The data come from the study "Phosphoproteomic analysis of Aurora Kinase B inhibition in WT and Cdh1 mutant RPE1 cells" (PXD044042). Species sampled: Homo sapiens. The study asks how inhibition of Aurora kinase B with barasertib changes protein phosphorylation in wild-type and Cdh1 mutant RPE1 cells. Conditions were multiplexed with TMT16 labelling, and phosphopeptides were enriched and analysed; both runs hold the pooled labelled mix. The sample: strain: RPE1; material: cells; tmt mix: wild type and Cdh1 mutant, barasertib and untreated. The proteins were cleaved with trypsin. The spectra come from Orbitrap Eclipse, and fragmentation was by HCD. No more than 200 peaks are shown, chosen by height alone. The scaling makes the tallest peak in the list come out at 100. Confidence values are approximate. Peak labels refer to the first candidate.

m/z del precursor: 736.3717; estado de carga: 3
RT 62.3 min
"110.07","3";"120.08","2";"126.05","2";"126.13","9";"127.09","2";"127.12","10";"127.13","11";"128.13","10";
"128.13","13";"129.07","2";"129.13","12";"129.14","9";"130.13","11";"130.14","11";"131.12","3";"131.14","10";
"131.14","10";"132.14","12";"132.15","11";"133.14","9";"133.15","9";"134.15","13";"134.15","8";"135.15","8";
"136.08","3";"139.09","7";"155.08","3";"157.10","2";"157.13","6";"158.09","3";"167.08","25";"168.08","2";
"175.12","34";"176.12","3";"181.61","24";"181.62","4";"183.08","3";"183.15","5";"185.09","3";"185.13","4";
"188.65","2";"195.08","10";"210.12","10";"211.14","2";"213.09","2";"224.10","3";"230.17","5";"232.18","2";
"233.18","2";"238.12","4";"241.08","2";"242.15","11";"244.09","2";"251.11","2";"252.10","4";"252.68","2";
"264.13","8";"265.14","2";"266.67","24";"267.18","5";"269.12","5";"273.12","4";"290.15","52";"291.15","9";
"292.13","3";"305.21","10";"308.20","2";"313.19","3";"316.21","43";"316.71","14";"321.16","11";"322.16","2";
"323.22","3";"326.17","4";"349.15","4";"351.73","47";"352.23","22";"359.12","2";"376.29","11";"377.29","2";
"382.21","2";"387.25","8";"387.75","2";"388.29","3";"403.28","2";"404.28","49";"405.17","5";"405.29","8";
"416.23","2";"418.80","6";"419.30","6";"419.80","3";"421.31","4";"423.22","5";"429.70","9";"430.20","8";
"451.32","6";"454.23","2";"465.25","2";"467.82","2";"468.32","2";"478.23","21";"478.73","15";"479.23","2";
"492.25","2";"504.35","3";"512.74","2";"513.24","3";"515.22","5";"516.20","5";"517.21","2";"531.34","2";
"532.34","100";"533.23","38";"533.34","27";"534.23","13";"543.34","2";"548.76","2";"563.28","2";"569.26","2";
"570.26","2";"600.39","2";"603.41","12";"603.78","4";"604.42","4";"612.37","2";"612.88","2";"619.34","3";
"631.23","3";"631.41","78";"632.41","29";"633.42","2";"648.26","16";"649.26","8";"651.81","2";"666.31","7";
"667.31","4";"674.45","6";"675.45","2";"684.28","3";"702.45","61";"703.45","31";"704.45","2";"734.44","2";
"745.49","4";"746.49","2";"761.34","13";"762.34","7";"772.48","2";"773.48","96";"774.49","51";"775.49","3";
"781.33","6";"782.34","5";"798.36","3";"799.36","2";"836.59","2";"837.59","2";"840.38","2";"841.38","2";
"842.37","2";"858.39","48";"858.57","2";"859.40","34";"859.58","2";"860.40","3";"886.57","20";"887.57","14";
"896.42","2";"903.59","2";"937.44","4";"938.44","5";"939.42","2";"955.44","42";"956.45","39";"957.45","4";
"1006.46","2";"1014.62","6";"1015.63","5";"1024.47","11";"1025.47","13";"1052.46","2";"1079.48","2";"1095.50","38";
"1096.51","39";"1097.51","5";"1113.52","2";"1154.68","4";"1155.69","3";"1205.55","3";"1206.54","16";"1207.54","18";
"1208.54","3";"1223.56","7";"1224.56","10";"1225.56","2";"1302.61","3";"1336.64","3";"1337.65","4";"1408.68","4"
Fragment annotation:
| m/z | ion |
|---|---|
| 532.34 | b2 |
| 773.48 | b5 |
| 631.41 | b3 |
| 702.45 | b4 |
| 290.15 | y2 |
| 774.49 | b5 iso1 |
| 404.28 | b1 |
| 858.39 | y7 |
| 955.44 | y8 |
| 956.45 | y8 iso1 |
| 1096.51 | y10-H3PO4 iso1 |
| 533.23 | y4 |
| 1095.50 | y10-H3PO4 |
| 859.40 | y7 iso1 |
| 175.12 | y1 |
| 703.45 | b4 iso1 |
| 632.41 | b3 iso1 |
| 533.34 | b2 iso1 |
| 478.23 | y8++ |
| 886.57 | b6 |
| 648.26 | y5 |
| 478.73 | y8++ iso1 |
| 887.57 | b6 iso1 |
| 761.34 | y6 |
| 134.15 | reporter |
| 534.23 | y4 iso1 |
| 1025.47 | y9-H3PO4 iso1 |
| 128.13 | reporter |
| 132.14 | reporter |
| 603.41 | a3 |
| 129.13 | reporter |
| 376.29 | a1 |
| 132.15 | reporter |
| 130.13 | reporter |
| 242.15 | internal LQ |
| 1024.47 | y9-H3PO4 |
| 127.13 | reporter |
| 130.14 | reporter |
| 127.12 | reporter |
| 128.13 | reporter |
| 1224.56 | y11-H3PO4 iso1 |
| 305.21 | tag ion |
| 131.14 | reporter |
| 131.14 | reporter |
| 133.14 | reporter |
| 133.15 | reporter |
| 126.13 | reporter |
| 429.70 | y7++ |
| 291.15 | y2 iso1 |
| 129.14 | reporter |
| 135.15 | reporter |
| 430.20 | y7++ iso1 |
| 649.26 | y5 iso1 |
| 134.15 | reporter |
| 405.29 | b1 iso1 |
| 762.34 | y6 iso1 |
| 1223.56 | y11-H3PO4 |
| 666.31 | internal PPLDQD |
| 1014.62 | b7 |
| 157.13 | internal AL-CO |
| 674.45 | a4 |
| 405.17 | y3 |
| 515.22 | y4-H2O |
| 516.20 | y4-NH3 |
| 423.22 | internal PPLD |
| 1015.63 | b7 iso1 |
| 1097.51 | y10-H3PO4 iso2 |
| 183.15 | internal PL-CO |
| 957.45 | y8 iso2 |
| 937.44 | y8-H2O |
| 185.13 | internal AL |
| 1337.65 | y12-H3PO4 iso1 |
| 745.49 | a5 |
| 604.42 | a3 iso1 |
| 326.17 | internal PLD |
| 273.12 | y2-NH3 |
| 1154.68 | b9-H3PO4 |
| 667.31 | internal PPLDQD iso1 |
| 158.09 | y1-NH3 |
| 860.40 | y7 iso2 |
| 775.49 | b5 iso2 |
| 176.12 | y1 iso1 |
| 631.23 | y5-NH3 |
| 313.19 | internal ALQ |
| 504.35 | a2 |
| 684.28 | internal PLDQDD |
| 1336.64 | y12-H3PO4 |
| 513.24 | y9-H3PO4++ iso1 |
| 1155.69 | b9-H3PO4 iso1 |
| 211.14 | internal PL |
| 569.26 | internal PLDQD |
| 1225.56 | y11-H3PO4 iso2 |
| 512.74 | y9-H3PO4++ |
| 746.49 | a5 iso1 |
| 858.57 | a6 |
| 704.45 | b4 iso2 |
| 244.09 | internal DQ |
| 454.23 | internal PLDQ |
| 377.29 | a1 iso1 |
| 859.58 | a6 iso1 |
| 675.45 | a4 iso1 |
| 308.20 | internal PPL |
| 479.23 | y8++ iso2 |
| 840.38 | y7-H2O |
| 517.21 | y4-NH3 iso1 |
| 359.12 | internal DQD |
| 570.26 | internal PLDQD iso1 |
| 633.42 | b3 iso2 |
Best hit: (tmtpro)-VQVAALQAS(ph)PPLDQDDR - firm, 99%
Modified residues: a TMTpro tag on the N-terminus and phosphorylation on S9
Formula: C85[13C]7H153N24[15N]2O34P
Monoisotopic mass: 2206.0956 Da
Error: -1.0 ppm
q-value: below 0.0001
Species: Homo sapiens
Precursor neutral mass: 2206.093 Da
Order taken from the database: A8-S9